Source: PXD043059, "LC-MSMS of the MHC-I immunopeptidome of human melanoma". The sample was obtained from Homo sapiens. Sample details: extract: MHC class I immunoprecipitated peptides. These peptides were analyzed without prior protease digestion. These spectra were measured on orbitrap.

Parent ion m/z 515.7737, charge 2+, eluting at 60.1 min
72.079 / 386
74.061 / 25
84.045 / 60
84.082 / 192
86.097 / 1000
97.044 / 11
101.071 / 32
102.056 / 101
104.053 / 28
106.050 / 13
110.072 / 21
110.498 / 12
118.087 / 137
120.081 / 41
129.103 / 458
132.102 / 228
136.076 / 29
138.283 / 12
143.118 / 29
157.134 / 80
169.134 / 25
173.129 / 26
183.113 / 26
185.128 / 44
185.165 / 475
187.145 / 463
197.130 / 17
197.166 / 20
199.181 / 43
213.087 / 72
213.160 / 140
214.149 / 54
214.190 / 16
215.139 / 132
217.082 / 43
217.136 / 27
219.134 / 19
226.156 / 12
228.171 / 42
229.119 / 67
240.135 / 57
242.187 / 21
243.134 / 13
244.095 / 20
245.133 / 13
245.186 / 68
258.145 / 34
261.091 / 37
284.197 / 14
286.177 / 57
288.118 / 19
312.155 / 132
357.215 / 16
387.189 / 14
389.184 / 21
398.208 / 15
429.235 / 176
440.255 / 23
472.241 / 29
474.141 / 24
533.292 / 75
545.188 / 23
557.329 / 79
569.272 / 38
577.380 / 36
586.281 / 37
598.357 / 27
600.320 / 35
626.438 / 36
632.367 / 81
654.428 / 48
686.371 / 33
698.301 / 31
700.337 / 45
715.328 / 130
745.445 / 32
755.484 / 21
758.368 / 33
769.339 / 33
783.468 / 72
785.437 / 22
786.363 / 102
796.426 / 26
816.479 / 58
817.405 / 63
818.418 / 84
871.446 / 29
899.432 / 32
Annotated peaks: 84.045 is immonium E-H2O | 84.082 is immonium K-NH3 | 86.097 is immonium L/I | 102.056 is immonium E | 132.102 is y(1)+ | 214.190 is a(2)+ | 242.187 is b(2)+ | 245.186 is y(2)+ | 357.215 is b(3)+ | 472.241 is b(4)+ | 586.281 is b(5)+ | 698.301 is b(6)-NH3+ | 715.328 is b(6)+ | 758.368 is a(7)+ | 769.339 is b(7)-NH3+ | 786.363 is b(7)+
Best candidate: KLDDNEALI
Conf.: high
Close rivals: -
Chemical formula: C44H75N11O17
Mass error: -1.4 ppm
Share of listed intensity explained: 31%
Bonds covered: 7 of 8
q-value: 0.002
Species: Homo sapiens
Order taken from the database: K1-L2